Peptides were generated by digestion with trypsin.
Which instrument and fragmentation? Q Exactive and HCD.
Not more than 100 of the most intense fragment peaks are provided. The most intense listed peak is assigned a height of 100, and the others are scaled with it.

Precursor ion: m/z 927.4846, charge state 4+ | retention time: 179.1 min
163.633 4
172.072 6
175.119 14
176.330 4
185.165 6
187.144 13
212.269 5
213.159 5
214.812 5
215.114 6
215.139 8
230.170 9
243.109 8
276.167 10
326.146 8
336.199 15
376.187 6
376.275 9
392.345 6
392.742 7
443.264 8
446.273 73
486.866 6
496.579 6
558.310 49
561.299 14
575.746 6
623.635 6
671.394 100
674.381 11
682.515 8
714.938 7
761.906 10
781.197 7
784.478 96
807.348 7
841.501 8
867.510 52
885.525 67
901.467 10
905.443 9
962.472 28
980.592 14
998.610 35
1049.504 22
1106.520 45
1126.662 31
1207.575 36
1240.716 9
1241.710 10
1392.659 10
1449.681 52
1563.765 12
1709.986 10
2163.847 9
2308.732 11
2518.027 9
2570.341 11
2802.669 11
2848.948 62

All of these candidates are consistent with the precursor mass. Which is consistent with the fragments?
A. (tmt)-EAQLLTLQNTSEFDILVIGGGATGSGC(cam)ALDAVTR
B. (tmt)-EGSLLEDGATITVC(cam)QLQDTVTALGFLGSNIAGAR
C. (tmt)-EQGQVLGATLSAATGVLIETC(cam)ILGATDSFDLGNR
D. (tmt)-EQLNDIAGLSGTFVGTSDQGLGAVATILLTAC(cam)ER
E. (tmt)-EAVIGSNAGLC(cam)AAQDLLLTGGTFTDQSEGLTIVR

Chosen: A ((tmt)-EAQLLTLQNTSEFDILVIGGGATGSGC(cam)ALDAVTR). How many b and y ions does each candidate match? 19 for A, 2 for B, 1 for C, 1 for D and 1 for E.

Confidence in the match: 99%
Ions assigned:
- 172.07: internal-GGG
- 175.12: y(1)
- 185.17: internal-LV-CO
- 187.14: internal-LT-CO
- 213.16: internal-LV
- 215.11: internal-QN-CO
- 215.14: internal-LT
- 230.17: cleaved tag
- 243.11: internal-QN
- 276.17: y(2)
- 376.19: internal-FDI
- 446.27: y(4)
- 558.31: b(3)
- 561.30: y(5)
- 671.39: b(4)
- 674.38: y(6)
- 784.48: b(5)
- 867.51: b(6)-H2O
- 885.53: b(6)
- 905.44: y(8)
- 962.47: y(9)
- 980.59: b(7)-H2O
- 998.61: b(7)
- 1049.50: y(10)
- 1106.52: y(11)
- 1126.66: b(8)
- 1207.58: y(12)
- 1240.72: b(9)
- 1241.71: b(9) M+1
- 1392.66: y(15)
- 1449.68: y(16)